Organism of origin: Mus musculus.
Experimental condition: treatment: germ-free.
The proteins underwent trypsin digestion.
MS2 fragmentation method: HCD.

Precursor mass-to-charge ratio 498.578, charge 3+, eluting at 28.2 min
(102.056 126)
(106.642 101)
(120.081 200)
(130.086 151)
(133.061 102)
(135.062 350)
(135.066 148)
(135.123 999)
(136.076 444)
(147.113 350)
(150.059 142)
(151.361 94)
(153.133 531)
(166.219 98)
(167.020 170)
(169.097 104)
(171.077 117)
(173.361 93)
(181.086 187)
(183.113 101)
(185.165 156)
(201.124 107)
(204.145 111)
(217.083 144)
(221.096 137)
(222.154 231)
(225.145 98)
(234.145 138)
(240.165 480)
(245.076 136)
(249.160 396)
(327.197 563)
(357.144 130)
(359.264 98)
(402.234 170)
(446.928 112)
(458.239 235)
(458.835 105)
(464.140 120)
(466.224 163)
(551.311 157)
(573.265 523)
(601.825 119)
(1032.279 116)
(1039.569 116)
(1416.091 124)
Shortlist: {"SK(+6.02)DEIDNLDMSSK(+6.02)": 0.99}
Modified residues: a heavy SILAC label on K2 and a heavy SILAC label on K13
Bonds covered: 8 of 12
Protein match: ATP-dependent translocase ABCB1 (Abcb1a, P21447)
Protein positions: 640-652
Neutral mass: 1492.712 Da
Ion assignments:
| m/z | ion |
|---|---|
| 135.123 | y1-H2O |
| 327.197 | y3 |
| 153.133 | y1 |
| 573.265 | y5 |
| 240.165 | y2 |
| 458.239 | y4 |
| 222.154 | b2 |
| 466.224 | b4 |
| 102.056 | imm(E) |
| 204.145 | b2-H2O |
| 169.097 | b3^2 |